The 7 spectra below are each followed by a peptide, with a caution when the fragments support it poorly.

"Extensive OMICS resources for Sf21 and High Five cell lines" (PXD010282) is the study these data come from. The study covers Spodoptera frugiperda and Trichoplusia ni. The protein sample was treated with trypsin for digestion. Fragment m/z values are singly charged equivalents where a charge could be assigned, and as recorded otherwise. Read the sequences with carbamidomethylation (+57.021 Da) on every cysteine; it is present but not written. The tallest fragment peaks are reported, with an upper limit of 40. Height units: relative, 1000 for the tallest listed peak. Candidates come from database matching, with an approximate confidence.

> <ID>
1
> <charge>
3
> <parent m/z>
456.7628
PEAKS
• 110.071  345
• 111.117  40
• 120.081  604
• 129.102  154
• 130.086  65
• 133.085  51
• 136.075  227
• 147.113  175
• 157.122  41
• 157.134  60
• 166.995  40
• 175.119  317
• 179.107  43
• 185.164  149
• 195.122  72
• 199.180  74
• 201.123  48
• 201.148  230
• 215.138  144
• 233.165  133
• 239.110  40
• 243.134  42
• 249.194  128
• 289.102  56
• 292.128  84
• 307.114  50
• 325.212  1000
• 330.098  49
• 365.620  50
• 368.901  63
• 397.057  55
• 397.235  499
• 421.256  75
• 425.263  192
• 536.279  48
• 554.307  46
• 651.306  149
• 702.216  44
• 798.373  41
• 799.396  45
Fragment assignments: no assignments
Best hit: unknown

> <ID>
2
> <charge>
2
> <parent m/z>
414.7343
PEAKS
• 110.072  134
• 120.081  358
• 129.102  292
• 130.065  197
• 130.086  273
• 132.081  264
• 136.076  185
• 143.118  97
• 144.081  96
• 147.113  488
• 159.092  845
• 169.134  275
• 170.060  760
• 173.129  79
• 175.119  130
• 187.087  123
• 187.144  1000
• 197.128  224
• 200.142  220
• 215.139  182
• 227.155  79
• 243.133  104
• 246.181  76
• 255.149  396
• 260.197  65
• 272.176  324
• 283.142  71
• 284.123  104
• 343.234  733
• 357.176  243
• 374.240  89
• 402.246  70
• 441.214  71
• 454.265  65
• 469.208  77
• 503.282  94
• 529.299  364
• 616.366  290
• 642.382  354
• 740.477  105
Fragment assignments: 147.113 -> y1, 246.181 -> y2, 343.234 -> y3, 529.299 -> y5, 642.382 -> y6, 129.102 -> y1-H2O, 130.086 -> y1-NH3, 454.265 -> y4-H2O, 272.176 -> a2, 284.123 -> internal GEP, 159.092 -> imm(W)
Best hit: WLGEPVK
Confidence: 90%
Competing matches: none
Modifications: none
Precursor error: -0.1 ppm
Share of listed intensity explained: 39%
Cleavages seen: 5 of 6

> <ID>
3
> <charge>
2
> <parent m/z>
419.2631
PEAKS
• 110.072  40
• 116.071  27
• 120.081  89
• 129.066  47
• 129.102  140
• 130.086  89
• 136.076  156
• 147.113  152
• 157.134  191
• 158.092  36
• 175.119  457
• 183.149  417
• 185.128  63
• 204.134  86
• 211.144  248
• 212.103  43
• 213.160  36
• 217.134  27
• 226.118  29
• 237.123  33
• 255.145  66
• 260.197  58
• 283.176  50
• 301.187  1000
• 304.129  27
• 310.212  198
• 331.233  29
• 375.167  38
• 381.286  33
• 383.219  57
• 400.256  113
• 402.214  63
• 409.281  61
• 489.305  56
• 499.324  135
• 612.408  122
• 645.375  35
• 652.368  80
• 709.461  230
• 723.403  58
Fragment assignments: 147.113 -> y1, 204.134 -> y2, 301.187 -> y3, 400.256 -> y4, 499.324 -> y5, 612.408 -> y6, 709.461 -> y7, 129.066 -> b2, 226.118 -> b3, 129.102 -> y1-H2O, 130.086 -> y1-NH3, 283.176 -> y3-H2O, 183.149 -> internal PL-CO, 211.144 -> internal PL, 213.160 -> internal LV, 310.212 -> internal PLV, 409.281 -> internal PLVV
Best hit: GAPLVVPGK
Confidence: 99%
Competing matches: none
Modifications: none
Precursor error: -0.4 ppm
Share of listed intensity explained: 64%
Cleavages seen: 7 of 8

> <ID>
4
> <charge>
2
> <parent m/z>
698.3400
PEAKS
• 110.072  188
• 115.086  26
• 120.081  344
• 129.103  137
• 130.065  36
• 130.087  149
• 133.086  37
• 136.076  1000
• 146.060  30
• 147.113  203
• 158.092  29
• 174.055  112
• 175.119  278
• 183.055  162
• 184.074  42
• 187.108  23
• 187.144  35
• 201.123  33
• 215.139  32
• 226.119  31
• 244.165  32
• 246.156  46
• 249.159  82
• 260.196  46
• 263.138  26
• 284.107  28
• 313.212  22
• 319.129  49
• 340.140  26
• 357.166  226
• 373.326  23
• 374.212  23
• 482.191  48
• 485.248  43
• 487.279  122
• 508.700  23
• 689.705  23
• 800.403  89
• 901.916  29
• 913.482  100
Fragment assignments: no assignments
Best hit: unassigned

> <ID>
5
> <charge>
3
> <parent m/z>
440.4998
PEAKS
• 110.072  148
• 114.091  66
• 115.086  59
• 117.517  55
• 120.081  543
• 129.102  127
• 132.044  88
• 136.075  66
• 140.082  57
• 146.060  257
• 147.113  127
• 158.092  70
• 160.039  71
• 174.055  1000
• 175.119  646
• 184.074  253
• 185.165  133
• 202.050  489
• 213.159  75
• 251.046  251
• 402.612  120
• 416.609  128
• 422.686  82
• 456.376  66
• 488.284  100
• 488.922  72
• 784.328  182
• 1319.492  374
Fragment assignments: no assignments
Best hit: no reliable match

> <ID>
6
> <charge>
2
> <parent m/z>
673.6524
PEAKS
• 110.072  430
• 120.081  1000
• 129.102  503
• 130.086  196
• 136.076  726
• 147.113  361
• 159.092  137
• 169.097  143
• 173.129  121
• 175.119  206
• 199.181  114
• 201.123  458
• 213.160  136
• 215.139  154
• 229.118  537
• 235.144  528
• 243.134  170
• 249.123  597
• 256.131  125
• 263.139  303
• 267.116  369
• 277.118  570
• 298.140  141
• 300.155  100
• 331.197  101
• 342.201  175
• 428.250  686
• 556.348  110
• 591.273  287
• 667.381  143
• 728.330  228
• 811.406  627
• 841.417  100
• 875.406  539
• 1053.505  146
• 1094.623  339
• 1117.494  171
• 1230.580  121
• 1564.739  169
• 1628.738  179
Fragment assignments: no assignments
Best hit: unassigned

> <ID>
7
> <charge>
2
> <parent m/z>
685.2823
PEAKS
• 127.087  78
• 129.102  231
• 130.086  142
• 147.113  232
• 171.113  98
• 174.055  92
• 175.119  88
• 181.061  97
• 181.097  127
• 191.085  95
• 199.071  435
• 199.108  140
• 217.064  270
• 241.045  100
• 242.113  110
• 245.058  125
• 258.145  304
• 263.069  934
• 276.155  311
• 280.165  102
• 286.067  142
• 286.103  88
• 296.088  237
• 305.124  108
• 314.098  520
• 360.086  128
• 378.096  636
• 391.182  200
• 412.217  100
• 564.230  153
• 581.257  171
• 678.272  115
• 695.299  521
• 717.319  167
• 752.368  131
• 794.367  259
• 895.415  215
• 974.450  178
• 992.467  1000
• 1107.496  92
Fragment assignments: no assignments
Best hit: unidentified